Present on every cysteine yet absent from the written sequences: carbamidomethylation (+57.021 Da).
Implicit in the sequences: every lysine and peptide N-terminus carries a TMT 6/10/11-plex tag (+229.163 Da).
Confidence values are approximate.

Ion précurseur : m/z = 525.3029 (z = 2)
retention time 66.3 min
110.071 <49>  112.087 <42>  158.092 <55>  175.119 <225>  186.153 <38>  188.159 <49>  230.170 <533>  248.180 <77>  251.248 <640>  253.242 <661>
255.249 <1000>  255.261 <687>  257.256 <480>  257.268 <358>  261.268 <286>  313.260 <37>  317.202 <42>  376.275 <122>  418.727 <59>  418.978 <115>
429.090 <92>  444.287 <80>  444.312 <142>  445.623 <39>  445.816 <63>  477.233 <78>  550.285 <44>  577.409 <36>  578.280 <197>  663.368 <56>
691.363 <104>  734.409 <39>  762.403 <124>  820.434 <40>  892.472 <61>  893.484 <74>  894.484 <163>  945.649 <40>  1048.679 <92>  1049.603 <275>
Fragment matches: 175.119 is y1; 317.202 is b1; 477.233 is b2; 578.280 is b3; 691.363 is b4; 762.403 is b5; 158.092 is y1-NH3; 550.285 is a3; 663.368 is a4; 734.409 is a5; 1049.603 is prec; 112.087 is immonium R-NH3; 230.170 is cleaved tag
Top candidate: SCTIAIR, 90%
Calculated mass: 1048.5902 Da
Intensity explained: 25%
Measured neutral mass: 1048.591 Da
Order taken from the database: none

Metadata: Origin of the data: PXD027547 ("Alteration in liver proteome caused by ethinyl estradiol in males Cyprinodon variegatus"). Sample source (organism): Cyprinodon variegatus. Sample conditions: run type: fraction series; material: liver; sex: male; TMT mix: 5 ethinyl estradiol 100 ng/L pools and 5 solvent control (DMSO) pools; time: 7 days exposure. Cleaved with trypsin. Spectrometer: LTQ Orbitrap Elite.